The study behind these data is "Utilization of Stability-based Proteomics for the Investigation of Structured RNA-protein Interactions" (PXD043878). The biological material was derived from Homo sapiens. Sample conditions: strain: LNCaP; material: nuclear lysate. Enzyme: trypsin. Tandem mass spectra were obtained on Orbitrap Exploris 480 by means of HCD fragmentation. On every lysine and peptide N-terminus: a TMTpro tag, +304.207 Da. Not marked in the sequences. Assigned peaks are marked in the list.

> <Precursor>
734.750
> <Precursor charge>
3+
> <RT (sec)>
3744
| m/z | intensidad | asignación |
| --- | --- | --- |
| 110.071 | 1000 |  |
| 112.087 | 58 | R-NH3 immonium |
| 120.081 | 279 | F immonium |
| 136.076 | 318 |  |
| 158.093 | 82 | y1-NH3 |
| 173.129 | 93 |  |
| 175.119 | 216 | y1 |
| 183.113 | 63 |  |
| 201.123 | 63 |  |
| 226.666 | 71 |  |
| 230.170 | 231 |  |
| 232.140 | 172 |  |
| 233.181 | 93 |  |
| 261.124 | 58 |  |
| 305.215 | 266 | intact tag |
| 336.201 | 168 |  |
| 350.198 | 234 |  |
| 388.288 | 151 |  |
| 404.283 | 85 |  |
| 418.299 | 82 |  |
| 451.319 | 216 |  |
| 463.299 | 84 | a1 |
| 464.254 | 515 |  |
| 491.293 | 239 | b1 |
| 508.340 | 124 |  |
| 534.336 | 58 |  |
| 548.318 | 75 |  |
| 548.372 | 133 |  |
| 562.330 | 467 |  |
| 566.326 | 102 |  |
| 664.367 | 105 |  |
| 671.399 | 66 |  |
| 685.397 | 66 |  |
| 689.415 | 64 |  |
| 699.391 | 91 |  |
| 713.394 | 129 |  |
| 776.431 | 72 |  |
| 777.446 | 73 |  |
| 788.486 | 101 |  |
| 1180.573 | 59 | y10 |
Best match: WKVGEIEFEGLMR
Certainty: 90%
Could also be: -
Monoisotopic mass: 2201.2164 Da | Share of listed intensity explained: 19% | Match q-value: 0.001 | Source protein: Gamma-adducin (ADD3, Q9UEY8) | Residues: 364-376 | Species: Homo sapiens | Order taken from the database: K2-V3, G4-M12